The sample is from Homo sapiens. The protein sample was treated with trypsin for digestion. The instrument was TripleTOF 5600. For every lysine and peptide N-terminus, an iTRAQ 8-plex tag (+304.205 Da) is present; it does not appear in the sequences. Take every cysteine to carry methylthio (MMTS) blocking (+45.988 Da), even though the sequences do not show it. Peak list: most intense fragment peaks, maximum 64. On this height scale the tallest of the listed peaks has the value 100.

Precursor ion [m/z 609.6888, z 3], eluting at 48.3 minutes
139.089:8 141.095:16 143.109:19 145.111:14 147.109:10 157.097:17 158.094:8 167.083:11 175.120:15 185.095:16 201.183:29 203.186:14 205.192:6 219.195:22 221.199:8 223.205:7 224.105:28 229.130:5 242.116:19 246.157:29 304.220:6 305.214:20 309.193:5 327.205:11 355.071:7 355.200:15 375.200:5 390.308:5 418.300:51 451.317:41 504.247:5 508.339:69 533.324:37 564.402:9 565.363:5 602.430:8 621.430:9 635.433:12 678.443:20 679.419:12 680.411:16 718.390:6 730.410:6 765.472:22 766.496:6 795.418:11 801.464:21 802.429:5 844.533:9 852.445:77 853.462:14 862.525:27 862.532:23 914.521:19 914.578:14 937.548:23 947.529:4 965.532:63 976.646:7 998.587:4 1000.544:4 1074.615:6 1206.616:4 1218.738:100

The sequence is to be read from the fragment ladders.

Precursor at m/z 609.6888 and 3+, hence neutral mass 1826.045 Da.

The y ions, taken from the C-terminus, build up from water plus a proton (19.018):
y1 451.317: +432.299 = K(+304.21)
y2 508.339: +57.022 = G
y3 621.430: +113.091 = L/I
y4 678.443: +57.013 = G
y5 765.472: +87.029 = S
y6 862.532: +97.060 = P
Intact peptide (MH+) less the final y ion: 964.52 = an unread stretch

b series read N-terminus first; origin at a proton (1.007):
b1 418.300: +417.293 = L/I with the terminal +304.21
b2 533.324: +115.024 = D
b4 795.418: +262.094 = a gap that fits C(+45.99) + L/I, or D + F, or M + M (order open)
b5 852.445: +57.027 = G
b6 965.532: +113.087 = L/I

Partial sequence: LD<262.094>GLPSGLGK. L stands for leucine or isoleucine, which have the same mass.

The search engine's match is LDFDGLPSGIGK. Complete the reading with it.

Gap 262.094 -> FD (262.095)
Calculated mass 1826.040 Da; observed 1826.045 Da.

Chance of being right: 99%
Marked peaks: y2-NH3++ = 246.157, whole tag = 305.214, internal GLPS = 355.200, a1+ = 390.308, b1+ = 418.300, y1+ = 451.317, y2+ = 508.339, b2+ = 533.324, y3+ = 621.430, y4+ = 678.443, y5+ = 765.472, b4+ = 795.418, y6-H2O+ = 844.533, b5+ = 852.445, y6+ = 862.532, b6-H2O+ = 947.529, b6+ = 965.532, b9+ = 1206.616